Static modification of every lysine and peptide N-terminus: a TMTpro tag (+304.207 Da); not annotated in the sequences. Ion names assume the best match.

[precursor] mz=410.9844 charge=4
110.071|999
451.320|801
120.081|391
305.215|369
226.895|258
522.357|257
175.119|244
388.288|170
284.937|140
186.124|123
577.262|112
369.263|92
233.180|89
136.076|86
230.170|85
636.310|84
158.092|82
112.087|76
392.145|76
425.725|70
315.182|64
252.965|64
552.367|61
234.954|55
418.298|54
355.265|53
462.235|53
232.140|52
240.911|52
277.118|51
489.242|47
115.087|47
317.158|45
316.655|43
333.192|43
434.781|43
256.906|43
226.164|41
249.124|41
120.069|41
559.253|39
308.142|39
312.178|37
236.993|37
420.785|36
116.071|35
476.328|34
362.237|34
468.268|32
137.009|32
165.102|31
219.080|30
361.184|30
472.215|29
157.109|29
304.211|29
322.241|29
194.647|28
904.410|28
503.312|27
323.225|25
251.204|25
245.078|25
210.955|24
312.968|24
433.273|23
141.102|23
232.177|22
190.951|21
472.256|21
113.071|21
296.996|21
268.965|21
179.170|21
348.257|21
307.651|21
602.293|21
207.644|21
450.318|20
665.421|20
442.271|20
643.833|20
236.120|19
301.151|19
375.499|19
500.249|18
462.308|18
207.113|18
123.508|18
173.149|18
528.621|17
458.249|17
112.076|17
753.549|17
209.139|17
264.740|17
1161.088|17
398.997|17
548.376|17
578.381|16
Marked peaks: 110.07 is imm H, 112.09 is imm R-NH3, 120.08 is imm F, 157.11 is y1-H2O, 158.09 is y1-NH3, 175.12 is y1, 232.14 is y2, 236.12 is y4-H2O^2, 305.22 is whole tag, 361.18 is y3, 369.26 is b1^2, 434.78 is b2^2, 472.22 is y4-NH3, 489.24 is y4, 503.31 is b3^2, 636.31 is y5, 904.41 is y7
Peptide: KMHFQEGR
Posterior probability: 0.99
PTMs: only the fixed ones
Calculated mass: 1639.9114 Da
Mass error: -1.8 ppm
Cleavages seen: 7 of 7
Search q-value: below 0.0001
From protein: Cdc42-interacting protein 4 (TRIP10, Q15642)
Residues: 114-121
Organism: Homo sapiens
Stretches of unproven order: none

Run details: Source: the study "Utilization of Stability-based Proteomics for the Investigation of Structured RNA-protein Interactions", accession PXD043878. Species sampled: Homo sapiens. Proteolysis was carried out with trypsin. Fragmentation was carried out by HCD, with Orbitrap Exploris 480 as the instrument.